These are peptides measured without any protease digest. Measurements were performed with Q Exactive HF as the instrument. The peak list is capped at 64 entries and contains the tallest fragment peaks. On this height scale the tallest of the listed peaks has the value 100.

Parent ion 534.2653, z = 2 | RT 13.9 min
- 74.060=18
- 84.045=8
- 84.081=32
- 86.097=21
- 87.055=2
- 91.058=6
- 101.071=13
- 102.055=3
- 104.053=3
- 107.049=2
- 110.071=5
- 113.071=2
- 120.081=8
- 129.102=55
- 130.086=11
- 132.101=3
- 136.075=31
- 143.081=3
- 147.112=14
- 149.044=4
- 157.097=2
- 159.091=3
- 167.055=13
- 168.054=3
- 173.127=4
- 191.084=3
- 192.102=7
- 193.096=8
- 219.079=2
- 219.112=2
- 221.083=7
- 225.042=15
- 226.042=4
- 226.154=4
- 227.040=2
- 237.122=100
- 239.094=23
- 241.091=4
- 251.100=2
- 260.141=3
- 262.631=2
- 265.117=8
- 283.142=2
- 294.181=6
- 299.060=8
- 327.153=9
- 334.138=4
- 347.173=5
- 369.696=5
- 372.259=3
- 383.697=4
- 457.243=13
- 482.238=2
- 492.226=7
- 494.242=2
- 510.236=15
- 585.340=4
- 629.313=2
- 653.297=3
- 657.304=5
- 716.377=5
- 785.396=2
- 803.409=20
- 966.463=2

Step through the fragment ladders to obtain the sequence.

The precursor is at m/z 534.2653, its charge is 2+, and its neutral mass is 1066.516 Da.

y ladder, read from the C-terminal end, beginning with water plus a proton (19.018):
y1 147.112: +128.094 = K
y2 294.181: +147.069 = F
y3 457.243: +163.062 = Y
y4 585.340: +128.097 = K
y5 716.377: +131.037 = M
y6 803.409: +87.032 = S
y7 966.463: +163.054 = Y
From the last y ion to the whole peptide (MH+): 101.06 = T

The peptide that matches is TYSMKYFK, with a calculated mass of 1066.516 Da.

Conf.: near certain, 99%
Peak annotations: y1 147.112, y2 294.181, y3 457.243, y4 585.340, y5 716.377, y6 803.409, y7 966.463, b2 265.117, y1-H2O 129.102, y1-NH3 130.086, y6-H2O 785.396, b3-H2O 334.138, a1 74.060, a2 237.122, internal SM-CO 191.084, internal SM 219.079, internal YS 251.100, internal MK 260.141, internal SMK 347.173, internal YSMK 510.236, immonium K-NH3 84.081, immonium M 104.053, immonium F 120.081, immonium Y 136.075